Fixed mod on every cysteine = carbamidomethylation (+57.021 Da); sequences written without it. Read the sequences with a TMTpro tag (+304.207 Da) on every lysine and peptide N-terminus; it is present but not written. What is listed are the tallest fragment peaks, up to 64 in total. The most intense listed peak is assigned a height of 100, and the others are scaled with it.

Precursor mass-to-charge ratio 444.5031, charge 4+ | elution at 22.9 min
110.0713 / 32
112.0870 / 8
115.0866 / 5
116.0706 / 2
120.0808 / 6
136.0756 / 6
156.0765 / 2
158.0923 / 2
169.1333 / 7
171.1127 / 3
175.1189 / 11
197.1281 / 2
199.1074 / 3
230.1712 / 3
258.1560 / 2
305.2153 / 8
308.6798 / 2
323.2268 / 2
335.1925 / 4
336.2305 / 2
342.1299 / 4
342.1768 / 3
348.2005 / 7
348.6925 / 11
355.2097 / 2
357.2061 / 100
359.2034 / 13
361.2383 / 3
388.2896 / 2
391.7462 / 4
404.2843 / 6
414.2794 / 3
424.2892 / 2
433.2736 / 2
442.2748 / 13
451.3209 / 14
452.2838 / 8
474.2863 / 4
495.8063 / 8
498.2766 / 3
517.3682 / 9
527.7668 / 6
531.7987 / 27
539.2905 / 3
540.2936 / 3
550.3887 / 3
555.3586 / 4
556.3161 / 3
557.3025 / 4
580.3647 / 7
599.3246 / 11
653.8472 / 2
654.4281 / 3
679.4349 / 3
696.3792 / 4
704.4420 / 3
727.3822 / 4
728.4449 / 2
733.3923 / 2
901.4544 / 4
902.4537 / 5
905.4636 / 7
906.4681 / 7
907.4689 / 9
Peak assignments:
112.09,imm R-NH3
120.08,imm F
158.09,y1-NH3
171.11,int PT-CO
175.12,y1
199.11,int PT
258.16,y4++
305.22,whole tag
308.68,y5++
342.13,int PED
342.18,y3-NH3
348.20,y6-H2O++
348.69,y6-NH3++
355.21,int PTR
357.21,y6++
359.20,y3
361.24,b3++
424.29,a1
452.28,b1
474.29,b5++
498.28,y4-NH3
527.77,y9++
531.80,b6++
539.29,int PTRPS
599.32,y5-NH3
653.85,y11-NH3++
696.38,y6-NH3
704.44,b3-NH3
Sequence: FLRPEDPTRPSR (99%)
Modified residues: only the fixed ones; Error: +1.3 ppm; From protein: Phosphoribosylformylglycinamidine synthase (PFAS, O15067); Organism: Homo sapiens; Observed mass: 1773.983 Da

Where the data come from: In terms of species, the sample is from Homo sapiens. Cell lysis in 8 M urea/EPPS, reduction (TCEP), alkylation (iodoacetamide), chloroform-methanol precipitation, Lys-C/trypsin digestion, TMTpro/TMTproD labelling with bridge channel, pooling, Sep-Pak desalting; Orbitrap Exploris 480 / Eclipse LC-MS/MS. Recorded for this sample: material: cells. Peptides were produced with trypsin as the protease. Note that fragmentation was by HCD.